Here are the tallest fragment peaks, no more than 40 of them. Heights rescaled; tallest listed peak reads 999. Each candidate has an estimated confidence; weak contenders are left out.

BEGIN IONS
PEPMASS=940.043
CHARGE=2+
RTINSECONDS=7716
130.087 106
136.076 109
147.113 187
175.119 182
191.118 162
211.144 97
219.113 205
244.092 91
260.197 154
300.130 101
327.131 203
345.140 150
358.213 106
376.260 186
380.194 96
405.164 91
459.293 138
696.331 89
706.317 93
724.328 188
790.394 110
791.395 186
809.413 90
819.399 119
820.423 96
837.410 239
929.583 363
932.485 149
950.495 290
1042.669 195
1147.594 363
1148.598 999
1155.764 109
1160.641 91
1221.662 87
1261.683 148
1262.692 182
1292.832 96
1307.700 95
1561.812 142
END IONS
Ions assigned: 147.113 -> y1, 260.197 -> y2, 459.293 -> y4, 929.583 -> y8, 1042.669 -> y9, 244.092 -> b2, 345.140 -> b3, 724.328 -> b6, 837.410 -> b7, 950.495 -> b8, 1160.641 -> b10, 1307.700 -> b11, 130.087 -> y1-NH3, 327.131 -> b3-H2O, 706.317 -> b6-H2O, 819.399 -> b7-H2O, 932.485 -> b8-H2O, 696.331 -> a6, 809.413 -> a7, 211.144 -> int LP, 358.213 -> int PLF, 380.194 -> int IEH
Matches:
1. ENTIEHLLPLFLAQLK (confidence 0.99)
Modified residues: none
Elemental formula: C88H143N21O24
Matched intensity: 48%
Organism: Mus musculus
Observed mass: 1878.071 Da
Order not shown by the fragments: E1-N2, I4-H6, P9-L10, A13-Q14

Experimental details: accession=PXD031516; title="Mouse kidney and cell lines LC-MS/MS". Sampled organism(s): Mus musculus. Cleaved with trypsin. Precursors were fragmented using HCD.